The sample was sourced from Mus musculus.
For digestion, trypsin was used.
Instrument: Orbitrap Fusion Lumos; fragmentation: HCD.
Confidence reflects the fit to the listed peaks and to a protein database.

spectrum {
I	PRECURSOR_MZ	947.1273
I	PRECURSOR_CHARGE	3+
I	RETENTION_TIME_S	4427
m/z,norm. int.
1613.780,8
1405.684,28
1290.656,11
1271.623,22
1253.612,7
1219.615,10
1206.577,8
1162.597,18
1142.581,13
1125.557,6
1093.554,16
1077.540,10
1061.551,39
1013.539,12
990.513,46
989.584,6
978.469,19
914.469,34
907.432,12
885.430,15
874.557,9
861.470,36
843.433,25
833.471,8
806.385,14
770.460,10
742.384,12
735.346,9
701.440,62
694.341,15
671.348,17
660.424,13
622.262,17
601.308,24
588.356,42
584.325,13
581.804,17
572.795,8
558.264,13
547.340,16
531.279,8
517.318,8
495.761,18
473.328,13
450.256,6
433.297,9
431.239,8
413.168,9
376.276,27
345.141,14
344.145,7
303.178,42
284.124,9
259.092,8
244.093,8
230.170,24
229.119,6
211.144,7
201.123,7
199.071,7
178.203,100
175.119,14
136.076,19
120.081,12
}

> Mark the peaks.
175.119 is y1 +R; 303.178 is y2 +Q; 622.262 is y5 +GM(ox)D; 735.346 is y6 +I; 806.385 is y7 +A; 907.432 is y8 +T; 978.469 is y9 +A; 1077.540 is y10 +V; 1206.577 is y11 +E; 517.318 is b3 +(tmt)-SIS; 588.356 is b4 +A; 701.440 is b5 +L; 861.470 is b6 +C(cam); 990.513 is b7 +E; 1061.551 is b8 +A; 1162.597 is b9 +T; 1219.615 is b10 +G; 1290.656 is b11 +A; 1405.684 is b12 +D; 558.264 is y5-CH4SO; 671.348 is y6-CH4SO; 742.384 is y7-CH4SO; 843.433 is y8-CH4SO; 914.469 is y9-CH4SO; 1013.539 is y10-CH4SO; 1142.581 is y11-CH4SO; 1271.623 is y12-CH4SO; 1613.780 is y16-CH4SO; 833.471 is a6; 244.093 is int. GAD; 344.145 is int. DVE; 345.141 is int. TGAD; 230.170 is intact tag

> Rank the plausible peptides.
(tmt)-SISALC(cam)EATGADVEEVATAIGM(ox)DQR (prob. 99%)

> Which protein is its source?
UDP-glucose 6-dehydrogenase (Ugdh, O70475), residues 236 to 260.

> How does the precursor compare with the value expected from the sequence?
The calculated m/z is 947.1266, so the error is +0.8 ppm.